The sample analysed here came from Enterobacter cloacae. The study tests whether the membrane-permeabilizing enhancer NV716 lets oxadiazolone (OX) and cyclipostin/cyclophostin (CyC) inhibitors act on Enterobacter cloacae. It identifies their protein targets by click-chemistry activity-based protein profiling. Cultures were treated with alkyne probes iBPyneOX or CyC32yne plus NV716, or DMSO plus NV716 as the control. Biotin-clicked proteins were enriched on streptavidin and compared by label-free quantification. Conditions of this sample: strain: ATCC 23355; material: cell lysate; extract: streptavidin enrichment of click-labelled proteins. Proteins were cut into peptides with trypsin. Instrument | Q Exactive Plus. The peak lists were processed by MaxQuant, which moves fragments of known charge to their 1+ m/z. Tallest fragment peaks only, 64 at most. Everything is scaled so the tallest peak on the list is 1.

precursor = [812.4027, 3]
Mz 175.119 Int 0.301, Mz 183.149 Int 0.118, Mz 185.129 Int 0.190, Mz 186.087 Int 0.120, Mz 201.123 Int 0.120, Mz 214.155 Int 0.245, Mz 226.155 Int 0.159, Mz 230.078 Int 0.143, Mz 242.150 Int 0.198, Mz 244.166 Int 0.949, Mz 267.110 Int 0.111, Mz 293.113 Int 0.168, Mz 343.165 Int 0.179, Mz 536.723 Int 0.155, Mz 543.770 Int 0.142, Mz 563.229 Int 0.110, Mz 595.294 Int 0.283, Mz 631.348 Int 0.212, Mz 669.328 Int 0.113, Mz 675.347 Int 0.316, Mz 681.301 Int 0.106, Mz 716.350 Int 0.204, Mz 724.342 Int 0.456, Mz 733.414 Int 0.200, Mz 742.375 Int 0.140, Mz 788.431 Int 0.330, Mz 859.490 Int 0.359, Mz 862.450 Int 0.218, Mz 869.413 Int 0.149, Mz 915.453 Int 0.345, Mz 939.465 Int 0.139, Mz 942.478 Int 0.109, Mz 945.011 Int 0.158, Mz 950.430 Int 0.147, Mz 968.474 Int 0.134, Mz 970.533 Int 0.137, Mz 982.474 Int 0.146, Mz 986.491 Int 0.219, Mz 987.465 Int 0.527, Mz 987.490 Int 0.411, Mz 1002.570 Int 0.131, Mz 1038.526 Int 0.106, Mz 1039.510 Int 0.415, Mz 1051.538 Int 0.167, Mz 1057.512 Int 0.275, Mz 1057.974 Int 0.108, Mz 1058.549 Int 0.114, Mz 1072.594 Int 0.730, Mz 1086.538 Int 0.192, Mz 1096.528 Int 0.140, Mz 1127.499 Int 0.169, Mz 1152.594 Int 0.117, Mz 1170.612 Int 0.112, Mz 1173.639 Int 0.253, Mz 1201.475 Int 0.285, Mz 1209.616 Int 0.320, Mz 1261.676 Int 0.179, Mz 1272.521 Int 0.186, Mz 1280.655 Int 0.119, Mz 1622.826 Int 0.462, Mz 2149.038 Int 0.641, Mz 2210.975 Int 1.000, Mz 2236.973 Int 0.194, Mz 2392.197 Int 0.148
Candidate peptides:
1. GVHEGHVAAEVIAGMK(+43.01)HYFDPK (confidence 30%)
Observed mass: 2434.186 Da
Assigned peaks:
* 244.166 = y2
* 669.328 = y5
* 675.347 = y11++
* 716.350 = b7
* 987.465 = b10
* 1086.538 = b11
* 543.770 = b11++
* 1096.528 = b20++
* 226.155 = y2-H2O
* 1058.549 = a11